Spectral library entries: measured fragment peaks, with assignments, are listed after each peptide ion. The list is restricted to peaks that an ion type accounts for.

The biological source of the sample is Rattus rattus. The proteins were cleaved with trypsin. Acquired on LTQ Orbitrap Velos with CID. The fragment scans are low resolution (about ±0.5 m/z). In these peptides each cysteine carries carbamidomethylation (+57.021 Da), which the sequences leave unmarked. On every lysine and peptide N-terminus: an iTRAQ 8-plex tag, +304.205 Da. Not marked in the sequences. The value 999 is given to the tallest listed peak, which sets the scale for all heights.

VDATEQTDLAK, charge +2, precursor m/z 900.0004
(519.3 999) [b2];(1280.7 762) [y9];(1164.6 732) [b8];(635.5 536) [y3];
(404.3 483) [b1];(1395.7 478) [y10];(451.4 449) [y1];(1348.7 411) [b10];
(1165.6 361) [b8 M+1];(820.5 344) [b5];(1281.7 343) [y9 M+1];(1277.7 309) [b9];
(1396.7 260) [y10 M+1];(948.6 216) [b6];(590.4 207) [b3];(1209.7 194) [y8];
(851.6 183) [y5];(1349.6 178) [b10 M+1];(979.6 163) [y6];(522.3 161) [y2];
(1108.7 156) [y7];(962.6 144) [y6-NH3];(520.3 142) [b2 M+1];(636.6 131) [y3 M+1];
(673.4 123) [b4-H2O];(1278.7 115) [b9 M+1];(750.5 103) [y4];(691.5 95) [b4];
(1146.6 89) [b8-H2O];(1210.7 81) [y8 M+1];(1330.7 79) [b10-H2O];(821.5 79) [b5 M+1];
(802.6 77) [b5-H2O];(376.2 77) [a1];(1031.7 75) [b7-H2O];(961.6 70) [y6-H2O];
(949.6 68) [b6 M+1];(852.6 66) [y5 M+1];(1109.7 65) [y7 M+1];(1049.7 62) [b7]
Est. probability: 0.99

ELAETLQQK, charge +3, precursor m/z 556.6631
(451.4 999) [y1];(472.4 993) [b6-H2O++];(579.4 780) [y2];(707.5 643) [y3];
(848.5 445) [b5];(830.6 429) [b5-H2O];(415.8 418) [b5-H2O++];(961.6 339) [b6];
(747.5 288) [b4];(690.5 282) [y3-NH3];(618.4 255) [b3];(481.2 206) [b6++];
(424.8 173) [b5++];(434.4 168) [b1 or y1-NH3];(452.5 154) [y1 M+1];(354.5 145) [y3++];
(561.4 128) [y7++ or y2-H2O];(708.5 120) [y3 M+1];(410.9 106) [y4++];(290.3 99) [y2++];
(1089.7 90) [b7];(831.6 87) [b5-H2O M+1];(580.4 82) [y2 M+1];(689.5 82) [y3-H2O];
(849.5 75) [b5 M+1];(962.6 67) [b6 M+1];(748.5 62) [b4 M+1];(943.7 61) [b6-H2O];
(691.6 54) [y3-NH3 M+1];(461.3 54) [y5++];(820.7 38) [y4];(619.5 35) [b3 M+1]
Est. probability: 0.99

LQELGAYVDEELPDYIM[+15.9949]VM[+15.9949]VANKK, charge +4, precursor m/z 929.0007
(1025.4 999) [y12++];(776.7 138) [b11++];(1081.9 119) [y13++];(1178.7 114) [b8];
(684.0 108) [y12+++];(1079.7 105) [b7];(788.6 77) [b4];(1146.4 69) [y14++];
(845.6 64) [b5];(1179.7 62) [b8 M+1];(1080.7 60) [b7 M+1];(1268.1 42) [y16++];
(675.5 38) [b3];(1664.8 37) [b12];(888.6 31) [a6];(789.6 27) [b4 M+1];
(846.6 25) [b5 M+1];(1665.8 25) [b12 M+1];(1210.9 24) [y15++];(546.4 21) [b2];
(418.4 21) [b1];(1293.6 21) [b9];(1552.8 19) [b11 M+1];(1551.8 19) [b11];
(1294.8 19) [b9 M+1]
Est. probability: 0.99

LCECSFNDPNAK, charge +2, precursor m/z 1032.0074
(1330.6 999) [b8];(733.5 808) [y4];(1331.5 487) [b8 M+1];(734.5 164) [y4 M+1];
(1645.6 81) [y11];(1215.6 76) [b7];(418.3 68) [b1];(707.4 66) [b3];
(451.3 66) [y1];(1612.6 65) [b11];(867.5 54) [b4];(1613.6 50) [b11 M+1];
(1313.6 50) [b8-NH3];(522.3 49) [y2];(1646.7 44) [y11 M+1];(1216.6 43) [b7 M+1];
(1101.5 43) [b6];(716.5 40) [y4-NH3];(1312.6 36) [b8-H2O];(1541.7 35) [b10];
(715.5 34) [y4-H2O];(954.5 31) [b5];(1083.5 30) [b6-H2O];(1196.7 30) [y8];
(962.6 30) [y6];(578.3 28) [b2];(1356.7 27) [y9];(1109.7 27) [y7];
(848.6 22) [y5];(1542.7 21) [b10 M+1];(1102.6 20) [b6 M+1];(936.5 18) [b5-H2O];
(1314.5 18) [b8-NH3 M+1];(868.5 18) [b4 M+1];(1357.7 17) [y9 M+1]
Est. probability: 0.99

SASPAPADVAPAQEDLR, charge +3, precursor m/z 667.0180
(828.6 999) [y7];(551.0 774) [b9++];(586.6 648) [b10++];(829.5 421) [y7 M+1];
(718.5 245) [b5];(501.5 228) [b8++];(415.0 213) [y7++];(899.6 195) [y8];
(1001.6 159) [b8];(1171.7 109) [b10];(900.6 90) [y8 M+1];(450.6 86) [y8++];
(1002.6 72) [b8 M+1];(719.5 70) [b5 M+1];(641.6 68) [y12++];(1172.7 66) [b10 M+1];
(288.4 58) [y2];(463.4 45) [b2];(1100.6 42) [b9];(492.5 42) [b8-H2O++];
(731.5 33) [y6];(577.6 31) [b10-H2O++];(886.6 23) [b7];(1101.6 17) [b9 M+1];
(998.7 14) [y9];(732.5 12) [y6 M+1]
Est. probability: 0.99